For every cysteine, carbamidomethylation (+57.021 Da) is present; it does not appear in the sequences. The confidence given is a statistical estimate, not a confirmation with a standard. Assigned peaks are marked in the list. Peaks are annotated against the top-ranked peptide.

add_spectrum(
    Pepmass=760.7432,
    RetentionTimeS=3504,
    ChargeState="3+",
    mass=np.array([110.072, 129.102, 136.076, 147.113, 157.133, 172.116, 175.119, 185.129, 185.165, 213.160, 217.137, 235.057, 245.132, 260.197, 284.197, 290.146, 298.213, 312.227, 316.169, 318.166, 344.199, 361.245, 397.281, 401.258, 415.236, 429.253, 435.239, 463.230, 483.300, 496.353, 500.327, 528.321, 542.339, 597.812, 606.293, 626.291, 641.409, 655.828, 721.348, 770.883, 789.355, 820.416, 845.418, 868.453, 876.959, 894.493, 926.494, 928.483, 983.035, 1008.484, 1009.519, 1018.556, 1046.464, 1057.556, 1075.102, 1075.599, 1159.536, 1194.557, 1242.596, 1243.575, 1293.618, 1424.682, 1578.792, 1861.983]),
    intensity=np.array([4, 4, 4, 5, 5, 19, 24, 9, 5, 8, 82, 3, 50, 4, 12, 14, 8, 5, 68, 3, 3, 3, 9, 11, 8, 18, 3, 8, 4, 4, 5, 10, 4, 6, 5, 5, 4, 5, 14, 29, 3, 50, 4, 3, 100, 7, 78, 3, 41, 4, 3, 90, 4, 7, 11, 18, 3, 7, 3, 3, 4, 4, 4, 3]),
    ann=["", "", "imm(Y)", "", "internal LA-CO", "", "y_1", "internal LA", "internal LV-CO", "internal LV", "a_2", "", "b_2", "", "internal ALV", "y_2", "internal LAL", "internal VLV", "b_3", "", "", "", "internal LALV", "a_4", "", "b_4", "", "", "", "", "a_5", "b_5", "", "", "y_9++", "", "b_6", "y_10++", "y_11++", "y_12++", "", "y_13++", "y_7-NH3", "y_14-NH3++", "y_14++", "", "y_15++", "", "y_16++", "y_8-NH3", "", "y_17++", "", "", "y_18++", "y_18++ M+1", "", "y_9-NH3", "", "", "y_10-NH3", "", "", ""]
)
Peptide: MLALVLVVMVWYSISREDR
Certainty: 99%
Molecular formula: C104H170N26O27S2; Precursor mass error: -4.1 ppm; Bonds covered: 12 of 18; Protein match: CMP-N-acetylneuraminate-beta-galactosamide-alpha-2,3-sialyltransferase 4 (ST3GAL4, Q11206); Position in protein: 12-30; Taxon: Homo sapiens; Order not shown by the fragments: W11-E17

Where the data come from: Biological source: Homo sapiens. Acquired with HCD fragmentation.